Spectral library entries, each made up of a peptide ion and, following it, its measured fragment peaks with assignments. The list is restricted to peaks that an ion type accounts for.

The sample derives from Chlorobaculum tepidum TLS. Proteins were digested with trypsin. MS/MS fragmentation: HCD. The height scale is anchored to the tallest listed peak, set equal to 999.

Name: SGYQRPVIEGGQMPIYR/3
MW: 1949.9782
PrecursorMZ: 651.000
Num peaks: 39
186.087 76 int. GQ
187.071 75 int. EG
197.128 87 int. PV
215.139 41 int. IE-CO
243.109 103 int. GGQ
243.134 50 int. IE
274.663 121 y4^2+
321.156 64 y2-NH3
338.182 99 y2
345.172 56 b6^2+
394.706 59 b7^2+
451.266 61 y3
515.770 42 b9^2+
531.293 100 y4-NH3
548.320 999 y4
592.284 166 b5
679.360 334 y5
758.411 69 y13^2+
760.411 179 a7
788.406 429 b7
790.389 43 y6-NH3
807.419 100 y6
822.440 91 y14^2+
864.440 109 y7
873.495 186 a8
901.490 286 b8
903.970 73 y15^2+
921.462 518 y8
932.484 40 y16^2+
1030.533 209 b9
1032.499 62 y9-H2O
1033.484 56 y9-NH3
1050.505 330 y9
1087.552 72 b10
1144.576 107 b11
1163.590 46 y10
1244.638 71 y11-H2O
1272.636 126 b12
1359.709 42 y12
ID confidence: high, 99%